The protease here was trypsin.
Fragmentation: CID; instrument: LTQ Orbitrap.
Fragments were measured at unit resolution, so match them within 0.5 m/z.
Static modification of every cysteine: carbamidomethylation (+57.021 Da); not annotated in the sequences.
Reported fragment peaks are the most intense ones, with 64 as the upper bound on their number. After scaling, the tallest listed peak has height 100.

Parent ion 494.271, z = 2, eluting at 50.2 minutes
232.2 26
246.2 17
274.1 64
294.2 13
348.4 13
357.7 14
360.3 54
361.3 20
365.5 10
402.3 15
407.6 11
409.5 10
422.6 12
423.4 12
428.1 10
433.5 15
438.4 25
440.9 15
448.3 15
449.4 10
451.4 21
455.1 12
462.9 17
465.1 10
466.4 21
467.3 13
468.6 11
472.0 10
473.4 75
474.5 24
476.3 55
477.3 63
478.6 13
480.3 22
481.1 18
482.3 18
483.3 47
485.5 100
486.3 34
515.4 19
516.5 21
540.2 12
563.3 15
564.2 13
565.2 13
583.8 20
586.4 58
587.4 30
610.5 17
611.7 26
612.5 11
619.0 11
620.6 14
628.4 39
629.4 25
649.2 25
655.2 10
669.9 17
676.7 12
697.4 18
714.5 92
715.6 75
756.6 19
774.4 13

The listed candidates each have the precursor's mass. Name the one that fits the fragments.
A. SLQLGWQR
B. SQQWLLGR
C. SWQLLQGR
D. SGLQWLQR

Pick C, SWQLLQGR.

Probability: 99%
Fragment annotation:
mz,ion
232.2,y2
360.3,y3
473.4,y4
586.4,y5
714.5,y6
274.1,b2
402.3,b3
515.4,b4
628.4,b5
246.2,a2
485.5,prec-H2O²⁺
474.5,y4 isotope
587.4,y5 isotope